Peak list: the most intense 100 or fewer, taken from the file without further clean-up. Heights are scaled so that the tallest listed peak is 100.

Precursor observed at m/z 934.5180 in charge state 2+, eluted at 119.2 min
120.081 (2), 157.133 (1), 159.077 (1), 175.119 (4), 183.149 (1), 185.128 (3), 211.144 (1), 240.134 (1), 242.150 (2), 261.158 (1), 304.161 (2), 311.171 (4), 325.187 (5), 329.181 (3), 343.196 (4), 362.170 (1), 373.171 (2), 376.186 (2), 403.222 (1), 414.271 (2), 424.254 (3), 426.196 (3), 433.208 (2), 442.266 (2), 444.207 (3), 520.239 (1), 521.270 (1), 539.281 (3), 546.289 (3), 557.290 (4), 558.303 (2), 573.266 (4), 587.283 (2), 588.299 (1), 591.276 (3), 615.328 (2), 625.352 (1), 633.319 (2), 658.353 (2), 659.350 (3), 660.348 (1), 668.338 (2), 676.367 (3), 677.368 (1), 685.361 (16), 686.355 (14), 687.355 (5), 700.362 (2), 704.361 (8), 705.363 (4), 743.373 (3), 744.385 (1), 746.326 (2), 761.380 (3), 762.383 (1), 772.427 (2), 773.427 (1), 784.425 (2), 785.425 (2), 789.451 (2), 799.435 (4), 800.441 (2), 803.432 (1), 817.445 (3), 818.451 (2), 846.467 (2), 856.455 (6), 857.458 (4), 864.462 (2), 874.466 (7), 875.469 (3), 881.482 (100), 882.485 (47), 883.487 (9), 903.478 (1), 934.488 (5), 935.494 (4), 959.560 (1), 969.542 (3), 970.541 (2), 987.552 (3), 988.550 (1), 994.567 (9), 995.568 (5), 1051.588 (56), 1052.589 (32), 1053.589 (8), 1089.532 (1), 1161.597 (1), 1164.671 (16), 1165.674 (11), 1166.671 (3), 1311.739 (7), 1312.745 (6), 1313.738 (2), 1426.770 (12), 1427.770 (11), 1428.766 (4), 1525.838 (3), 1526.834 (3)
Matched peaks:
175.119,y1
304.161,y2
685.361,y6
784.425,y7
881.482,y8
994.567,y9
1051.588,y10
1164.671,y11
1311.739,y12
1426.770,y13
1525.838,y14
185.128,b2
242.150,b3
343.196,b4
442.266,b5
557.290,b6
704.361,b7
817.445,b8
874.466,b9
987.552,b10
668.338,y6-NH3
864.462,y8-NH3
325.187,b4-H2O
424.254,b5-H2O
539.281,b6-H2O
686.355,b7-H2O
799.435,b8-H2O
856.455,b9-H2O
969.542,b10-H2O
157.133,a2
414.271,a5
676.367,a7
789.451,a8
846.467,a9
959.560,a10
159.077,int(GT)
183.149,int(IP-CO)
211.144,int(IP)
261.158,int(FI)
311.171,int(VPN)
329.181,int(AGTV)
362.170,int(VDF)
373.171,int(GTVD)
376.186,int(DFI)
433.208,int(DFIG)
120.081,imm F
677.368,a7 isotope
687.355,b7-H2O isotope
705.363,b7 isotope
785.425,y7 isotope
800.441,b8-H2O isotope
818.451,b8 isotope
857.458,b9-H2O isotope
875.469,b9 isotope
882.485,y8 isotope
883.487,y8 2nd isotope
970.541,b10-H2O isotope
988.550,b10 isotope
995.568,y9 isotope
1052.589,y10 isotope
1053.589,y10 2nd isotope
1165.674,y11 isotope
1166.671,y11 2nd isotope
1312.745,y12 isotope
1313.738,y12 2nd isotope
1427.770,y13 isotope
1428.766,y13 2nd isotope
1526.834,y14 isotope
Top hit: IAGTVDFIGIPVPNAVER
Confidence: 99%
Elemental formula: C85H138N22O25 | Calculated monoisotopic mass: 1867.0203 Da | Mass error: +0.6 ppm | Explained intensity: 88% | Observed mass: 1867.021 Da | Residues whose order the peaks leave open: I1-A2, P13-V16

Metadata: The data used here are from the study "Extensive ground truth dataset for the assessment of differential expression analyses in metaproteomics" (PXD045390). The digestion used trypsin. Instrument used: Orbitrap Exploris 480. Fragmentation used: HCD.